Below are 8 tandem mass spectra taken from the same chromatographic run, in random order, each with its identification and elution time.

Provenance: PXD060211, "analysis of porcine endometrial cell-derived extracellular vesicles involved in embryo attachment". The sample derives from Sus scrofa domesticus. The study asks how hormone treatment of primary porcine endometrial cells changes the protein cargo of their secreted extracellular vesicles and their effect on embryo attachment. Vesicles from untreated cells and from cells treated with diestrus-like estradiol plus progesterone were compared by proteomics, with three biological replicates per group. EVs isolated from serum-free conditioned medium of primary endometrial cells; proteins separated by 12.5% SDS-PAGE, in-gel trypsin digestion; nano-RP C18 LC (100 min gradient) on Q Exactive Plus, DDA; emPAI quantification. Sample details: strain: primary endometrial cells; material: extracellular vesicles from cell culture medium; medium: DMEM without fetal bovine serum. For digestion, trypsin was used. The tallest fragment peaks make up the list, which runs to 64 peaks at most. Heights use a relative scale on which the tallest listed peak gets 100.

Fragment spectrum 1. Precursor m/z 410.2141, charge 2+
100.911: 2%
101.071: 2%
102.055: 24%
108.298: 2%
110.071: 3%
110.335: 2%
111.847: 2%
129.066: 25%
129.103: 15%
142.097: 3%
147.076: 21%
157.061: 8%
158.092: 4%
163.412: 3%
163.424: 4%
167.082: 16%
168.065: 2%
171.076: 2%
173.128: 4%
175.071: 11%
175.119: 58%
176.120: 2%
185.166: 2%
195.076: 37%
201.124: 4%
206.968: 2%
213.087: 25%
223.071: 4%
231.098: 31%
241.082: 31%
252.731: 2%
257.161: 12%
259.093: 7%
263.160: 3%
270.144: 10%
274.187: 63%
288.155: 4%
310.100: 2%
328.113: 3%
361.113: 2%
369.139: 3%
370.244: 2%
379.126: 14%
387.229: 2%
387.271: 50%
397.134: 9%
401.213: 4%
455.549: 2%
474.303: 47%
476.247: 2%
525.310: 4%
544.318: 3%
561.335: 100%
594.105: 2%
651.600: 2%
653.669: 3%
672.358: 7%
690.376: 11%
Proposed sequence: EESSLVR
Probability correct: 99%
Assigned peaks:
* 102.06 = a1
* 147.08 = internal SS-CO
* 157.06 = internal SS-H2O
* 158.09 = y1-NH3
* 173.13 = internal SL-CO
* 175.07 = internal SS
* 175.12 = y1
* 201.12 = internal SL
* 231.10 = a2
* 241.08 = b2-H2O
* 257.16 = y2-NH3
* 259.09 = b2
* 270.14 = internal SSL-H2O
* 274.19 = y2
* 288.16 = internal SSL
* 328.11 = b3-H2O
* 370.24 = y3-NH3
* 387.27 = y3
* 474.30 = y4
* 561.34 = y5
* 690.38 = y6
tR = 18.7 min

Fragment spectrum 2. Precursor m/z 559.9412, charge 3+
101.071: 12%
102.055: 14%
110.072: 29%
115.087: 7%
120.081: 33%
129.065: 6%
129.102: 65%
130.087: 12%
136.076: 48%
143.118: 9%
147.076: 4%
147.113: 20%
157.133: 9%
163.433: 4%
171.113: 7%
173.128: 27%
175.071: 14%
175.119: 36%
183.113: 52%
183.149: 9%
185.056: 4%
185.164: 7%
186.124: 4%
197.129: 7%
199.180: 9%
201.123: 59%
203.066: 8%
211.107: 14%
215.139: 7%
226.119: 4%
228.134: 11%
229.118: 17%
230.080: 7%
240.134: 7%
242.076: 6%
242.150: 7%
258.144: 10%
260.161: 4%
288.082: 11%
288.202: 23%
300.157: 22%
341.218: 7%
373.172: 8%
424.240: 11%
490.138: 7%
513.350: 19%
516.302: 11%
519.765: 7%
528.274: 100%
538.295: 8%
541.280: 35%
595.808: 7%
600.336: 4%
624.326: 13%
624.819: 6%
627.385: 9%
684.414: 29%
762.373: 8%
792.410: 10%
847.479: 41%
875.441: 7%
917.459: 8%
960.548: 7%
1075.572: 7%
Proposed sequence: EVDSGN[+0.9840]DIYGNPIKR
Probability correct: 98%
Assigned peaks:
* 102.06 = a1
* 136.08 = imm Y
* 175.12 = y1
* 201.12 = a2
* 211.11 = b2-H2O
* 229.12 = b2
* 288.08 = internal GN[+0.9840]D
* 424.24 = y7++
* 513.35 = y4
* 538.30 = y9++
* 595.81 = y10++
* 624.33 = y11++
* 627.39 = y5
* 684.41 = y6
* 847.48 = y7
* 960.55 = y8
* 1075.57 = y9
tR = 41.9 min

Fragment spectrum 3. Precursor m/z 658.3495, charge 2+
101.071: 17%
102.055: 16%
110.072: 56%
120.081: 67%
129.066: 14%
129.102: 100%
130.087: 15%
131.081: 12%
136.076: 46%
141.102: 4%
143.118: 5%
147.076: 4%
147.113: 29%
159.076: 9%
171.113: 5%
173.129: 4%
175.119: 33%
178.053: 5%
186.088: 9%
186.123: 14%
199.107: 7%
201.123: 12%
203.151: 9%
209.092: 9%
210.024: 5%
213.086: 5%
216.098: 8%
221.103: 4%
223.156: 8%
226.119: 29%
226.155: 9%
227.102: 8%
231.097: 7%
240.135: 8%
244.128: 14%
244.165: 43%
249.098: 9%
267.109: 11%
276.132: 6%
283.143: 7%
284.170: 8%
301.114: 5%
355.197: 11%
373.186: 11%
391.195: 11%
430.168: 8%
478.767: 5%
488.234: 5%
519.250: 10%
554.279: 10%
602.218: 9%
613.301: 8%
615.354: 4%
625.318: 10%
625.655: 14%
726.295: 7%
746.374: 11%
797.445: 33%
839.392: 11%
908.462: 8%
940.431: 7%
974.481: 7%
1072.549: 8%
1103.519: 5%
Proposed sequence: DKFQPLVDEPK
Probability correct: 99%
Assigned peaks:
* 101.07 = imm Q
* 102.06 = imm E
* 120.08 = imm F
* 129.10 = y1-H2O
* 130.09 = y1-NH3
* 147.11 = y1
* 226.12 = b2-H2O
* 226.16 = y2-H2O
* 227.10 = b2-NH3
* 244.13 = b2
* 244.17 = y2
* 355.20 = y3-H2O
* 373.19 = b3-H2O
* 391.20 = b3
* 488.23 = y4
* 519.25 = b4
* 554.28 = internal PLVDE
* 797.45 = y7
* 908.46 = y8-NH3
* 1072.55 = b9
tR = 41.7 min

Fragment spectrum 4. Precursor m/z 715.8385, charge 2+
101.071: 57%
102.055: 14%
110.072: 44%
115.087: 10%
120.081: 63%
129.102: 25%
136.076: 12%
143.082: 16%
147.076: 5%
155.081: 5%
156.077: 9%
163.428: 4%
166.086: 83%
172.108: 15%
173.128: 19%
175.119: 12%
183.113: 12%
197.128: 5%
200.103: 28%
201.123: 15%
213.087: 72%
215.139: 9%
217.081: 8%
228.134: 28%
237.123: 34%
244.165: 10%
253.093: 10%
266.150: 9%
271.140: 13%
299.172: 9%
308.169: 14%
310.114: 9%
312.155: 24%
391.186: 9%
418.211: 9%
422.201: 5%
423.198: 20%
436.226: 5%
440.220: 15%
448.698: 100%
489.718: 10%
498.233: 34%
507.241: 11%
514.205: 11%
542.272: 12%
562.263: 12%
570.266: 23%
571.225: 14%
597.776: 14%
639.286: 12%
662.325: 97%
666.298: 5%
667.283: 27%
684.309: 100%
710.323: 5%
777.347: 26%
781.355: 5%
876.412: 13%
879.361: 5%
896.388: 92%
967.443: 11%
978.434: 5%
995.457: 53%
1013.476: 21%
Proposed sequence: LGHDFNPDVQAAF
Probability correct: 99%
Assigned peaks:
* 101.07 = imm Q
* 110.07 = imm H
* 115.09 = internal AA-CO
* 120.08 = imm F
* 143.08 = internal AA
* 166.09 = y1
* 172.11 = internal QA-CO
* 200.10 = internal QA
* 213.09 = internal PD
* 228.13 = internal VQ
* 237.12 = y2
* 253.09 = internal HD
* 271.14 = internal QAA
* 299.17 = internal VQA
* 308.17 = b3
* 310.11 = internal GHD
* 312.16 = internal PDV
* 391.19 = b7++
* 418.21 = y4-H2O
* 423.20 = b4
* 448.70 = b8++
* 489.72 = b9-NH3++
* 498.23 = b9++
* 514.21 = internal HDFN
* 542.27 = a5
* 562.26 = b10++
* 570.27 = b5
* 597.78 = b11++
* 666.30 = b6-H2O
* 667.28 = b6-NH3
* 684.31 = b6
* 781.36 = b7
* 879.36 = b8-NH3
* 896.39 = b8
* 978.43 = b9-NH3
* 995.46 = b9
tR = 65.7 min

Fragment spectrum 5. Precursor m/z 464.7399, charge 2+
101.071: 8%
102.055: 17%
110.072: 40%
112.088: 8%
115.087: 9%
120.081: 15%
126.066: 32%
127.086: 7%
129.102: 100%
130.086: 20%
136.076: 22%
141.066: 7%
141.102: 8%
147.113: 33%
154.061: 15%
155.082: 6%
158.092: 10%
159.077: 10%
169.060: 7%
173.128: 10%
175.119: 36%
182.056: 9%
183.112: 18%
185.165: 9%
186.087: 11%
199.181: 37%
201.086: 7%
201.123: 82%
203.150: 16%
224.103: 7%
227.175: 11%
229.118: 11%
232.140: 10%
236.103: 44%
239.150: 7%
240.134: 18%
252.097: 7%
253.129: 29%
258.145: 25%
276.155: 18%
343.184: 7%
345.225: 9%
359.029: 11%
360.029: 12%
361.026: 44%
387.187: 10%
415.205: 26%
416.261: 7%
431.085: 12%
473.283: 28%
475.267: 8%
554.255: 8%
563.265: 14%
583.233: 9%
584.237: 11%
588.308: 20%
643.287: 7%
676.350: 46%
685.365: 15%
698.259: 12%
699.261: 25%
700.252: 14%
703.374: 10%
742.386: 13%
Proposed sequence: VH[+15.9949]LSAEEK
Probability correct: 90%
Assigned peaks:
* 102.06 = imm E
* 110.07 = imm H
* 129.10 = y1-H2O
* 130.09 = y1-NH3
* 147.11 = y1
* 253.13 = b2
* 258.15 = y2-H2O
* 276.16 = y2
* 387.19 = y3-H2O
* 415.21 = y7++
* 563.27 = y5
* 676.35 = y6
tR = 19.2 min

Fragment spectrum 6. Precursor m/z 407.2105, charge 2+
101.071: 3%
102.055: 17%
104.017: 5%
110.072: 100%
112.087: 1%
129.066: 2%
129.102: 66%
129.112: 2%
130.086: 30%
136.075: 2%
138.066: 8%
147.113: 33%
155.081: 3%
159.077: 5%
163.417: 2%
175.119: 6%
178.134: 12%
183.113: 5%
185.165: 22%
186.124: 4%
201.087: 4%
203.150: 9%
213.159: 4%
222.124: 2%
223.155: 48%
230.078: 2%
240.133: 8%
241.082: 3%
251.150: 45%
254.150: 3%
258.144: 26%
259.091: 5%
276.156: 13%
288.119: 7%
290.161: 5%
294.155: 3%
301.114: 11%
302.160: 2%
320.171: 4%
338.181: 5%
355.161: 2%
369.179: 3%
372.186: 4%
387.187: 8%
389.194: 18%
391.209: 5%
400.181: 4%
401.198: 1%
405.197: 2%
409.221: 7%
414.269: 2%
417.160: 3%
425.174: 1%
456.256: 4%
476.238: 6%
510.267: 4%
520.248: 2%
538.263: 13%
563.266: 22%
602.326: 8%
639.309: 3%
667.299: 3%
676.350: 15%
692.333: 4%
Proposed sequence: HLSAEEK
Probability correct: 99%
Assigned peaks:
* 102.06 = imm E
* 110.07 = imm H
* 129.10 = y1-H2O
* 130.09 = y1-NH3
* 147.11 = y1
* 159.08 = internal SA
* 201.09 = internal AE
* 223.16 = a2
* 241.08 = internal EE-H2O
* 251.15 = b2
* 258.14 = y2-H2O
* 259.09 = internal EE
* 276.16 = y2
* 288.12 = internal SAE
* 320.17 = b3-H2O
* 338.18 = b3
* 387.19 = y3-H2O
* 391.21 = b4-H2O
* 405.20 = y3
* 409.22 = b4
* 417.16 = internal SAEE
* 476.24 = y4
* 510.27 = a5
* 520.25 = b5-H2O
* 538.26 = b5
* 563.27 = y5
* 639.31 = a6
* 667.30 = b6
* 676.35 = y6
tR = 16.3 min

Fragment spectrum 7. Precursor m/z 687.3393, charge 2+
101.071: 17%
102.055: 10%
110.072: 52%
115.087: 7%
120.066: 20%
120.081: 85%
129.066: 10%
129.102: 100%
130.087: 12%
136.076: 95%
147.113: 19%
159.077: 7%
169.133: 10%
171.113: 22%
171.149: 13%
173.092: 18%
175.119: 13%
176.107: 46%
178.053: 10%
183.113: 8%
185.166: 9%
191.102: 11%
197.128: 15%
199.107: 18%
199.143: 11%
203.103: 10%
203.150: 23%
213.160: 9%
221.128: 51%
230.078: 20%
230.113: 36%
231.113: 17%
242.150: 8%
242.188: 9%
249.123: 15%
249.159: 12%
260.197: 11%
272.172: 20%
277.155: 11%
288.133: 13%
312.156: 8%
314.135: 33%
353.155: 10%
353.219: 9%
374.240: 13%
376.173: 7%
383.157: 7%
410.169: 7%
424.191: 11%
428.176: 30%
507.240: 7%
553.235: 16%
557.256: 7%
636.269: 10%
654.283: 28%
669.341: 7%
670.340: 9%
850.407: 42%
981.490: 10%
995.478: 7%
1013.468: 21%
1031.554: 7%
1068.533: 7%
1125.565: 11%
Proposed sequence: SQHAETPVYLGAT
Probability correct: 99%
Assigned peaks:
* 101.07 = imm Q
* 102.06 = y1-H2O
* 110.07 = imm H
* 120.07 = y1
* 136.08 = imm Y
* 173.09 = y2-H2O
* 191.10 = y2
* 230.11 = y3-H2O
* 242.15 = internal LGA
* 353.16 = b3
* 376.17 = b7++
* 424.19 = b4
* 507.24 = b9++
* 553.24 = b5
* 636.27 = b6-H2O
* 654.28 = b6
* 850.41 = b8
* 1013.47 = b9
tR = 43.5 min

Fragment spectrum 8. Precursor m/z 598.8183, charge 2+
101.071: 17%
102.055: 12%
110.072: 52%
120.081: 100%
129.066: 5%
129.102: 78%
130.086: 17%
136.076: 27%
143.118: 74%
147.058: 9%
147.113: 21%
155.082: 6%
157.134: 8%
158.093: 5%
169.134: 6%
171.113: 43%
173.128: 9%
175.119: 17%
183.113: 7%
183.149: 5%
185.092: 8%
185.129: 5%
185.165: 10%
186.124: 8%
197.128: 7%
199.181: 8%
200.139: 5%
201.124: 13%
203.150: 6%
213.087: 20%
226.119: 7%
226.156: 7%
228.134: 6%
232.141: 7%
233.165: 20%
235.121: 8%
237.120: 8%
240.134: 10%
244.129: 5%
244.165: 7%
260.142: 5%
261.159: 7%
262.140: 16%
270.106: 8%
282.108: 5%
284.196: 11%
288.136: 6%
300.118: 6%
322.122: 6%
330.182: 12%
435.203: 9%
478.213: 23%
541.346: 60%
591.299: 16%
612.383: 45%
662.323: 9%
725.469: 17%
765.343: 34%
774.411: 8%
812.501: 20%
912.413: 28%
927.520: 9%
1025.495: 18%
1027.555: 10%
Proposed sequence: DGPDSLAPVLGR
Probability correct: 99%
Assigned peaks:
* 158.09 = y1-NH3
* 175.12 = y1
* 232.14 = y2
* 270.11 = b3
* 541.35 = y5
* 612.38 = y6
* 725.47 = y7
* 812.50 = y8
* 927.52 = y9
tR = 60.5 min